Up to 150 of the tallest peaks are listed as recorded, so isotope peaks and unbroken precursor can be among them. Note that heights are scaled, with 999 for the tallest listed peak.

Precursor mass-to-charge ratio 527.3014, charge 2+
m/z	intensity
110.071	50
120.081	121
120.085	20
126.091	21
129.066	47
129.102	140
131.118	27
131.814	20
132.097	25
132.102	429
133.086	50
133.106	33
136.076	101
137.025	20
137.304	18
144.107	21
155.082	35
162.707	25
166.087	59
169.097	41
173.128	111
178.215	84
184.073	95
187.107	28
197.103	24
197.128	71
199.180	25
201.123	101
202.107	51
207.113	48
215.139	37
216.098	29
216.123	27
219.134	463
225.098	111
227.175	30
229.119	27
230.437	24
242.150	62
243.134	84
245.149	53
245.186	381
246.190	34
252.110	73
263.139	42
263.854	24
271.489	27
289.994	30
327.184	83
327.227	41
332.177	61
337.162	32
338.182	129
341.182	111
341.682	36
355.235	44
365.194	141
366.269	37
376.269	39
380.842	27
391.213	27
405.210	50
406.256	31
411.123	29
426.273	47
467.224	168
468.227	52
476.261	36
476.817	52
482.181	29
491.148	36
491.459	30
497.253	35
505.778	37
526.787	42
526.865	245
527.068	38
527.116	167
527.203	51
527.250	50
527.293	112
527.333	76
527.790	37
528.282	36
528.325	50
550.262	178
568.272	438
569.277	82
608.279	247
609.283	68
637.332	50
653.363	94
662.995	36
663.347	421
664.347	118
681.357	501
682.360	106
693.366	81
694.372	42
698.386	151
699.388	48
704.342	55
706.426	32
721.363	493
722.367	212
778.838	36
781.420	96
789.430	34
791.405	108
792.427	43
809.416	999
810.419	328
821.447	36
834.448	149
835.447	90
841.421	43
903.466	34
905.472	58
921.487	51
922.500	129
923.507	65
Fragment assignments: 110.071 = imm(H), 132.102 = y1, 133.106 = y1 isotope, 197.103 = a2, 197.128 = internal TL-H2O, 215.139 = internal TL, 225.098 = b2, 227.175 = y2-H2O, 242.150 = internal LQ, 243.134 = internal LE, 245.186 = y2, 246.190 = y2 isotope, 332.177 = b6-H2O^2, 338.182 = b3, 341.182 = b6^2, 341.682 = b6^2 isotope, 355.235 = y3-H2O, 405.210 = b7^2, 467.224 = b4, 468.227 = b4 isotope, 550.262 = b5-H2O, 568.272 = b5, 569.277 = b5 isotope, 653.363 = a6, 663.347 = b6-H2O, 664.347 = b6-H2O isotope, 681.357 = b6, 682.360 = b6 isotope, 781.420 = a7, 791.405 = b7-H2O, 809.416 = b7, 810.419 = b7 isotope, 905.472 = b8-NH3, 922.500 = b8, 923.507 = b8 isotope
Assignment: SHLETLQLL
Est. probability: 0.99
PTMs: none; Precursor mass error: +1.6 ppm; Explained intensity: 49%; Cleavages seen: 7 of 8; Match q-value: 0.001; Taxon: Homo sapiens; Observed mass: 1052.588 Da; Stretches of unproven order: S1-H2
Probably co-isolated: NHIQDLISL [z=2] - 219.134 = y2, 252.110 = b2, 365.194 = b3, 608.279 = b5, 721.363 = b6, 834.448 = b7

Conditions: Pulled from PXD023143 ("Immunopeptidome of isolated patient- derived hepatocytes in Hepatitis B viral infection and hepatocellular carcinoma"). Organism: Homo sapiens. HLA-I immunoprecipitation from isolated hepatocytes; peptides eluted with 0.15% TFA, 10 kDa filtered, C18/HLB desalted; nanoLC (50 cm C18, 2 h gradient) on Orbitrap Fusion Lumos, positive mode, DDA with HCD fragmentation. Conditions of this sample: extract: HLA-I bound peptides (immunoprecipitation). The spectra come from peptides that were not subjected to protease digestion. Spectra were acquired by HCD fragmentation; the instrument was Orbitrap Fusion Lumos.